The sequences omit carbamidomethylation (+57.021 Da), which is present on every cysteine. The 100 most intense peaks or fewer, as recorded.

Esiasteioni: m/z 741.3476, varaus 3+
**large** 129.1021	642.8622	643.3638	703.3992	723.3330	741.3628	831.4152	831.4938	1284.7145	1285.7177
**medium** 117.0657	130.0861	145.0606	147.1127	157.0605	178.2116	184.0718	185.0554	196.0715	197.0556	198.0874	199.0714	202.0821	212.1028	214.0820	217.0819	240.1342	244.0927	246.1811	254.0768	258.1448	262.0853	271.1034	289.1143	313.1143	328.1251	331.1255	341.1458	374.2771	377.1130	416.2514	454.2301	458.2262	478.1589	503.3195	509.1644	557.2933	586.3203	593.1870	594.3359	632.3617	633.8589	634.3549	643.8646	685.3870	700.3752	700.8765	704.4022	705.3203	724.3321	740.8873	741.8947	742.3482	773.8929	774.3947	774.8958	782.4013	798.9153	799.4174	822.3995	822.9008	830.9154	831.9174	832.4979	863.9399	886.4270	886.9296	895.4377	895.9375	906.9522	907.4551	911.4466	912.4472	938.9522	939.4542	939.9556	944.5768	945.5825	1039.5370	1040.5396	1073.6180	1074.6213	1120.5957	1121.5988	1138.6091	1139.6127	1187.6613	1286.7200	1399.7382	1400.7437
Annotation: 117.0657 [a2] | 129.1021 [y1-18] | 130.0861 [y1-17] | 145.0606 [b2] | 147.1127 [y1] | 184.0718 [internal SN-18] | 199.0714 [internal SE-18] | 202.0821 [internal SN] | 212.1028 [internal PN] | 214.0820 [b3-18] | 217.0819 [internal SE] | 240.1342 [internal EK-18] | 244.0927 [internal EN] | 246.1811 [y2] | 258.1448 [internal EK] | 262.0853 [internal NM(+15.99)] | 271.1034 [internal SSN-18] | 289.1143 [internal SSN] | 313.1143 [internal NSE-18] | 328.1251 [b4-18] | 331.1255 [internal NSE] | 341.1458 [internal PNE] | 374.2771 [y3] | 377.1130 [internal NM(+15.99)D] | 416.2514 [y7^2] | 454.2301 [internal PNEI] | 458.2262 [internal KAEE] | 478.1589 [internal SENM(+15.99)] | 503.3195 [y4] | 594.3359 [y10^2] | 632.3617 [y5] | 633.8589 [y11-18^2] | 634.3549 [y11-17^2] | 642.8622 [y11^2] | 643.3638 [y11^2 isotope] | 643.8646 [y11^2 2nd isotope] | 685.3870 [y6-18] | 700.3752 [y12^2] | 700.8765 [y12^2 isotope] | 703.3992 [y6] | 704.4022 [y6 isotope] | 741.8947 [y13-64^2] | 773.8929 [y13^2] | 774.3947 [y13^2 isotope] | 774.8958 [y13^2 2nd isotope] | 798.9153 [y14-64^2] | 799.4174 [y14-64^2 isotope] | 822.3995 [y14-17^2] | 822.9008 [y14-17^2 isotope] | 830.9154 [y14^2] | 831.4152 [y14^2 isotope] | 831.4938 [y7] | 831.9174 [y14^2 2nd isotope] | 832.4979 [y7 isotope] | 886.4270 [y15-18^2] | 886.9296 [y15-18^2 isotope] | 895.4377 [y15^2] | 895.9375 [y15^2 isotope] | 906.9522 [y16-64^2] | 907.4551 [y16-64^2 isotope] | 938.9522 [y16^2] | 939.4542 [y16^2 isotope] | 939.9556 [y16^2 2nd isotope] | 944.5768 [y8] | 945.5825 [y8 isotope] | 1073.6180 [y9] | 1074.6213 [y9 isotope] | 1187.6613 [y10] | 1284.7145 [y11] | 1285.7177 [y11 isotope] | 1286.7200 [y11 2nd isotope] | 1399.7382 [y12] | 1400.7437 [y12 isotope]
Likeliest peptide: GSSNSENM(+15.99)DPNEIKAEEKVK
Confidence: 99%
Alternative assignments: none
Formula: C89H148N26O38S | Intensity explained: 79% | Bond coverage: 17 of 19

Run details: The sample derives from Borreliella burgdorferi. Sample details: run type: fraction series; strain: B31-5A4; extract: total proteome, high pH reversed-phase fractionation; fraction: fraction 6.